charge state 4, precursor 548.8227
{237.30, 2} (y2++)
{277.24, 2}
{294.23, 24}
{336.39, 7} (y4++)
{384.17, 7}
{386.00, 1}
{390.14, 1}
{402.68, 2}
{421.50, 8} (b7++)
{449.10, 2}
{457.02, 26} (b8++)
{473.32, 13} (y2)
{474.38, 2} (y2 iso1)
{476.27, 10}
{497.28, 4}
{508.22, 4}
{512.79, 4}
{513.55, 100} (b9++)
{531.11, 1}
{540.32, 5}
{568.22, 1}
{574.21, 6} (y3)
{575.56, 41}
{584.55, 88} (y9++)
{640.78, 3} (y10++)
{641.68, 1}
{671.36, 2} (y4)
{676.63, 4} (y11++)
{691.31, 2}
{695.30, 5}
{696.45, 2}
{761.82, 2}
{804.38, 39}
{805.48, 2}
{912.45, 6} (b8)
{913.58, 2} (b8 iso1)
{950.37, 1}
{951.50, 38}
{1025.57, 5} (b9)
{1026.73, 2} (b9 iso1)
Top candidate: [TMT6plex]-ALGGELAAIPSSPQPTPK[TMT6plex]
Confidence in the match: 90%
Mods: a TMT 6/10/11-plex tag on the N-terminus and a TMT 6/10/11-plex tag on K18
Calculated mass: 2191.2618 Da
Share of listed intensity explained: 58%
Backbone bonds with an ion: 6 of 17
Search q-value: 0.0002
Source protein: Protein piccolo (Pclo, Q9QYX7)
Residues: 588-605
Order taken from the database: A1-A7, P10-Q14, P17-K18

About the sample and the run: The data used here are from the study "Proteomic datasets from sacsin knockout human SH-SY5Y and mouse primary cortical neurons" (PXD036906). Species: Mus musculus. enzyme=trypsin. Which fragmentation method? CID. MS2 resolution: low (0.5 m/z tolerance).